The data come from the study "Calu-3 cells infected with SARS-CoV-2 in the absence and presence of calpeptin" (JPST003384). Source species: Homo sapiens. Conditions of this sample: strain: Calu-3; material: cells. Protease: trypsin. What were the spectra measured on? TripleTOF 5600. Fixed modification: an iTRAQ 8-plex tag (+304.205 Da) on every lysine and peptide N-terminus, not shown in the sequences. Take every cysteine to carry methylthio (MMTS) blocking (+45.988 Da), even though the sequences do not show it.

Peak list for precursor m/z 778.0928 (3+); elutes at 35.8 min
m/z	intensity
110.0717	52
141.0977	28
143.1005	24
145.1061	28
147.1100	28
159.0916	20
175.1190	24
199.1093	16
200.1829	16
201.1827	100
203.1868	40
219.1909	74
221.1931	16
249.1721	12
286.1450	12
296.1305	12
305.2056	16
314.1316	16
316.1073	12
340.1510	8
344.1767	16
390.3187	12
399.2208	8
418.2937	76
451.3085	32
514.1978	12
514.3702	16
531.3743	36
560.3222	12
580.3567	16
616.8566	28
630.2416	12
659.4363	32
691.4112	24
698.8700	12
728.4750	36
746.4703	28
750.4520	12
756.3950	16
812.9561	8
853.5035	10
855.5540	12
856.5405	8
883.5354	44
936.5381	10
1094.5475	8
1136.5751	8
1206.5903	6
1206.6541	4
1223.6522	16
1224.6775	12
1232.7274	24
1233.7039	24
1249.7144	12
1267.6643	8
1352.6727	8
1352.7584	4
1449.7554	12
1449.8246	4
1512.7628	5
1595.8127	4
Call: LIQSHPESAEDLQEK 99%
Intensity explained: 33%
Protein: Spectrin alpha chain, non-erythrocytic 1 (SPTAN1, Q13813)
Protein positions: 1299-1313
Order not fixed by the main ion series: S8-E10, L12-Q13, E14-K15
Fragment annotation:
110.0717	52	Imm-H
141.0977	28	n/a
143.1005	24	n/a
145.1061	28	n/a
147.1100	28	n/a
159.0916	20	n/a
175.1190	24	n/a
199.1093	16	n/a
200.1829	16	n/a
201.1827	100	n/a
203.1868	40	n/a
219.1909	74	n/a
221.1931	16	n/a
249.1721	12	n/a
286.1450	12	n/a
296.1305	12	n/a
305.2056	16	n/a
314.1316	16	int PES
316.1073	12	n/a
340.1510	8	n/a
344.1767	16	n/a
390.3187	12	n/a
399.2208	8	n/a
418.2937	76	b_1+
451.3085	32	n/a
514.1978	12	n/a
514.3702	16	n/a
531.3743	36	b_2+
560.3222	12	n/a
580.3567	16	y_2+
616.8566	28	n/a
630.2416	12	n/a
659.4363	32	b_3+
691.4112	24	n/a
698.8700	12	b_10++
728.4750	36	b_4-H2O+
746.4703	28	b_4+
750.4520	12	n/a
756.3950	16	b_11++
812.9561	8	n/a
853.5035	10	n/a
855.5540	12	n/a
856.5405	8	n/a
883.5354	44	b_5+
936.5381	10	y_5+
1094.5475	8	n/a
1136.5751	8	n/a
1206.5903	6	n/a
1206.6541	4	n/a
1223.6522	16	y_8+
1224.6775	12	n/a
1232.7274	24	n/a
1233.7039	24	n/a
1249.7144	12	n/a
1267.6643	8	n/a
1352.6727	8	y_9+
1352.7584	4	n/a
1449.7554	12	y_10+
1449.8246	4	n/a
1512.7628	5	n/a
1595.8127	4	n/a